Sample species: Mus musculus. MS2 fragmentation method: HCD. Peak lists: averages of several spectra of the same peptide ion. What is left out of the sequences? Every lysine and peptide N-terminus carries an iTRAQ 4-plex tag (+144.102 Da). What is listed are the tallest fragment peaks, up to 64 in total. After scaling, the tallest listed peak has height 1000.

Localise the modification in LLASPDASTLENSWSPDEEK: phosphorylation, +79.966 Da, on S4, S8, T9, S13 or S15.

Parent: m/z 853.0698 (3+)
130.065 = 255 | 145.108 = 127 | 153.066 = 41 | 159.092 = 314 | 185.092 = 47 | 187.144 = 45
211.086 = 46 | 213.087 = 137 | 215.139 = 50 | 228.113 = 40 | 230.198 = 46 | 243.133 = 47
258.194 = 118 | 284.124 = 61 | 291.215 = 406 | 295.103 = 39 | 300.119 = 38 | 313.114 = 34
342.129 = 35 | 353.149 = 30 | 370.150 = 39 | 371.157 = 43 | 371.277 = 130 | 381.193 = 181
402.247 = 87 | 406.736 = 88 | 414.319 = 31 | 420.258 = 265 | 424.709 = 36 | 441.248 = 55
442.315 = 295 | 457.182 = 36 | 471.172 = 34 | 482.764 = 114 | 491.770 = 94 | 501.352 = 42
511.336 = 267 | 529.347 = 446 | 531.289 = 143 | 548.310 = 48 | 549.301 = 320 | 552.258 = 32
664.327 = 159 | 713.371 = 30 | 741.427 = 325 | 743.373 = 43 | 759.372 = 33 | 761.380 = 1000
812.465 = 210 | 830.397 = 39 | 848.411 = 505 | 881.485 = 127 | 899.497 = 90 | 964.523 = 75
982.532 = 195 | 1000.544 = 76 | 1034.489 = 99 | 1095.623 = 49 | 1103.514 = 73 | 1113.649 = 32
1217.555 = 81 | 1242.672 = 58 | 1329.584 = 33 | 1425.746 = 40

The signal assigned to y6++ at 424.709, y6+ at 848.411 and y7+ at 1034.489 is compatible with S13 and not with S15. Judged by b9+ at 1000.544 and b11+ at 1242.672, the fit is to S13 and not to T9. Ion(s) b8+ at 899.497, b9+ at 1000.544 and b11+ at 1242.672: match for S13, no match for S8. LLASPDASTLENS[Phospho]WSPDEEK, with S13 as the site.

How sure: 0.98
Peak identities:
m/z 291.22: y1+
m/z 420.26: y2+
m/z 549.30: y3+
m/z 664.33: y4+
m/z 761.38: y5+
m/z 381.19: y5++
m/z 848.41: y6+
m/z 424.71: y6++
m/z 1034.49: y7+
m/z 258.19: b1+
m/z 371.28: b2+
m/z 442.32: b3+
m/z 529.35: b4+
m/z 741.43: b6+
m/z 812.47: b7+
m/z 899.50: b8+
m/z 1000.54: b9+
m/z 1242.67: b11+
m/z 402.25: y2-H2O+
m/z 531.29: y3-H2O+
m/z 743.37: y5-H2O+
m/z 830.40: y6-H2O+
m/z 1103.51: y8-H3PO4+
m/z 552.26: y8-H3PO4++
m/z 1217.56: y9-H3PO4+
m/z 511.34: b4-H2O+
m/z 881.49: b8-H2O+
m/z 982.53: b9-H2O+
m/z 1095.62: b10-H2O+
m/z 1425.75: b13-H3PO4+
m/z 230.20: a1+
m/z 414.32: a3+
m/z 501.35: a4+
m/z 185.09: internal SP
m/z 187.14: internal TL-CO
m/z 213.09: internal PD
m/z 215.14: internal TL
m/z 243.13: internal LE
m/z 284.12: internal PDA
m/z 300.12: internal SPD
m/z 342.13: internal PDE
m/z 371.16: internal ASPD
m/z 471.17: internal PDEE
m/z 159.09: immonium W
m/z 145.11: intact tag